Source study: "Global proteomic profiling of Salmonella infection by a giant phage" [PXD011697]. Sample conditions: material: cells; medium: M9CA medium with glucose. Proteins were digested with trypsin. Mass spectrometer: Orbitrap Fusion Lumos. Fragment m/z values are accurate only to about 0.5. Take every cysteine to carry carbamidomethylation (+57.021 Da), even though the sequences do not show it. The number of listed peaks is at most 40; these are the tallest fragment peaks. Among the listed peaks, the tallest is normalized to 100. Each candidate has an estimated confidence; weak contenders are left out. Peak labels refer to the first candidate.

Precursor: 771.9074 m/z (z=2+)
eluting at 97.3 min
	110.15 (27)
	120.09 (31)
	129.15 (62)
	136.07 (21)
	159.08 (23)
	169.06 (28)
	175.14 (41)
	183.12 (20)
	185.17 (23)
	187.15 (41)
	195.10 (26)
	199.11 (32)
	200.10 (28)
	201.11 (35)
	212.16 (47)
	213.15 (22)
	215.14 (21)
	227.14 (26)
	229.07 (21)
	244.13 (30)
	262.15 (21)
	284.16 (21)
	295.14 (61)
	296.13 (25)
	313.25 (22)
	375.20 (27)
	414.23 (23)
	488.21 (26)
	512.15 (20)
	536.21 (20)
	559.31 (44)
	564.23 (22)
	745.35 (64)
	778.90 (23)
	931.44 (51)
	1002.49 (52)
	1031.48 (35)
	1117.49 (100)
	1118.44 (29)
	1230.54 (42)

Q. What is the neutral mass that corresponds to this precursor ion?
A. Neutral mass: 1541.800 Da; formula: (m/z − 1.00728) × 2.

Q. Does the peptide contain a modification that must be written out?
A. No.

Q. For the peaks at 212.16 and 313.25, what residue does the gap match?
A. Delta = 101.09; match: threonine (T) (residue mass 101.05).

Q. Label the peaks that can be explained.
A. y1 +R (175.14), y2 +S (262.15), y3 +L (375.20), y4 +L (488.21), y5 +A (559.31), y6 +W (745.35), y7 +W (931.44), y8 +A (1002.49), y9 +D (1117.49), y10 +I (1230.54), b2 +NP (212.16), b3 +T (313.25), b2-NH3 (195.10), b3-H2O (295.14), imm. W (159.08), y9 iso1 (1118.44)

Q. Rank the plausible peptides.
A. NPTIDAWWALLSR
ID confidence: very high

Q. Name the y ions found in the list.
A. y1, y2, y3, y4, y5, y6, y7, y8, y9 and y10.